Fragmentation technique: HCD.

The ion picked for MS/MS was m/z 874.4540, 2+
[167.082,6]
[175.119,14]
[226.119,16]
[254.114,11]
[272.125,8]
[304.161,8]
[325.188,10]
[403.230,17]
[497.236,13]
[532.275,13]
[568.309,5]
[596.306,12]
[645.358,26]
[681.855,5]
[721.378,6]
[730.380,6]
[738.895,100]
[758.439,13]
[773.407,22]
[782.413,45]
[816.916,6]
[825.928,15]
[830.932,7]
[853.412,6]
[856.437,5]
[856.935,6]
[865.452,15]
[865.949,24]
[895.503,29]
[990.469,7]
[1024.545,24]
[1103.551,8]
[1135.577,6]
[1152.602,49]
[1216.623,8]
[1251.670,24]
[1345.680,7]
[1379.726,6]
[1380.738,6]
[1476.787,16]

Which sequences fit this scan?
PSSPQVQEHILEVER, near certain, 99%

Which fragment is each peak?
167.08: b2-18, 175.12: y1, 226.12: int PQ, 254.11: b3-18, 272.13: b3, 304.16: y2, 325.19: int PQV, 403.23: y3, 497.24: b5, 532.28: y4, 568.31: a6, 596.31: b6, 645.36: y5, 681.86: y11-17^2+, 730.38: y12-17^2+, 738.90: y12^2+, 758.44: y6, 773.41: y13-18^2+, 782.41: y13^2+, 816.92: y14-18^2+, 825.93: y14^2+, 853.41: b8, 865.45: parent-18^2+, 865.95: parent-17^2+, 895.50: y7, 990.47: b9, 1024.55: y8, 1103.55: b10, 1135.58: y9-17, 1152.60: y9, 1216.62: b11, 1251.67: y10, 1345.68: b12, 1379.73: y11, 1380.74: y11 isotope, 1476.79: y12

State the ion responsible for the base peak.
m/z 738.895 = y12^2+; the last 12 residues (PQVQEHILEVER), charge 2+.

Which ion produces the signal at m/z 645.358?
It is y5 at m/z 645.358: the last 5 residues (LEVER), charge 1+.